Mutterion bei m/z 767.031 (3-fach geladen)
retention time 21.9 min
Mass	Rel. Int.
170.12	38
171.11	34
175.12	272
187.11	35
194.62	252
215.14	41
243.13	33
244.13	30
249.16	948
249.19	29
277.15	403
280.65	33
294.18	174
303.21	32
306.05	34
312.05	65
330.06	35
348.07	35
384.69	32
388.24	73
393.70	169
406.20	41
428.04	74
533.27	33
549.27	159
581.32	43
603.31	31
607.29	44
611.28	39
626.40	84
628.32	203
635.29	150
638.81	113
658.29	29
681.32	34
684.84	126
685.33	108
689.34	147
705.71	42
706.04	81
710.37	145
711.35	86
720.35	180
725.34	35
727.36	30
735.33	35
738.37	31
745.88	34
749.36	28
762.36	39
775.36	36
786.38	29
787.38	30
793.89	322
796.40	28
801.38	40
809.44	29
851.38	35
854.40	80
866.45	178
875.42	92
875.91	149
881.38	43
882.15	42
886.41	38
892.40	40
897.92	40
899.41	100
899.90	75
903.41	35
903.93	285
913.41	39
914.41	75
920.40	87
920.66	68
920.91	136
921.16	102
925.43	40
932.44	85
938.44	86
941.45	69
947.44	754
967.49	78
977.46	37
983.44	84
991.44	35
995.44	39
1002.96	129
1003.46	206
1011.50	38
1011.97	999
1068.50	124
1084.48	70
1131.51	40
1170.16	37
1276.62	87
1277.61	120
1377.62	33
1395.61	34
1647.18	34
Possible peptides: {"YLESGYFAVGDRSPEPNNQR": 0.99}
Formula: C100H147N29O34 | Backbone bonds with an ion: 14 of 19 | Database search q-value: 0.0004 | Species: Caulobacter vibrioides | Stretches of unproven order: G10-D11, P14-E15, P16-Q19
Fragment annotation: internal AV (171.11); y1 (175.12); internal LE-CO (215.14); internal LE (243.13); a2 (249.16); b2 (277.15); b3 (406.20); y9^2 (549.27); y5-NH3 (611.28); y5 (628.32); y11^2 (635.29); y12^2 (684.84); y13-H2O^2 (711.35); y13^2 (720.35); y14^2 (793.89); y7 (854.40); y15^2 (875.42); b16-H2O^2 (875.91); y16^2 (903.93); b8-H2O (913.41); y17-H2O^2 (938.44); y8 (941.45); y17^2 (947.44); y18-H2O^2 (1002.96); y18-NH3^2 (1003.46); y18^2 (1011.97); y19^2 (1068.50)

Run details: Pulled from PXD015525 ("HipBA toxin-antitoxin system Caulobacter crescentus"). The biological material was derived from Caulobacter vibrioides NA1000. The sample: strain: NA1000; material: cells; genotype: wild type; time: exponential phase; medium: PYE; extract: SCX fraction, IMAC phosphopeptide enrichment. Proteolysis: trypsin. MS/MS on Q Exactive, fragmentation by HCD.